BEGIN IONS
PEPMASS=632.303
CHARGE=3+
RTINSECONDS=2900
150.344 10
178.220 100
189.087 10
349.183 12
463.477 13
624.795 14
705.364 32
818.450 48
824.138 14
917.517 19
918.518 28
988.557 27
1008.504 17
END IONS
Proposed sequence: STC(cam)DSENLAVINK(gg)SSR (90%)
Molecular formula: C74H127N25O31S | Calculated mass: 1893.8851 Da | Bonds covered: 6 of 15 | From protein: Transcriptional repressor NF-X1 (NFX1, Q12986) | Taxon: Homo sapiens | Neutral mass: 1893.887 Da | Residues whose order the peaks leave open: S1-T2, C3-L8, N12-K13, S14-R16
Peak identities: 349.183 -> y3 | 705.364 -> y5 | 818.450 -> y6 | 917.517 -> y7 | 988.557 -> y8 | 189.087 -> b2

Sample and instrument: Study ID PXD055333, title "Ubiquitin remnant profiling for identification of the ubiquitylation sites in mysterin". Sampled organism(s): Homo sapiens. Experimental condition: strain: HEK293T; material: cells; genotype: mysterin RING finger and RZ finger mutant (H4014N/H4509A) overexpression; extract: K-ε-GG ubiquitin remnant peptide enrichment. The proteins were cleaved with trypsin. Precursors were fragmented using HCD; instrument: Orbitrap Fusion Lumos.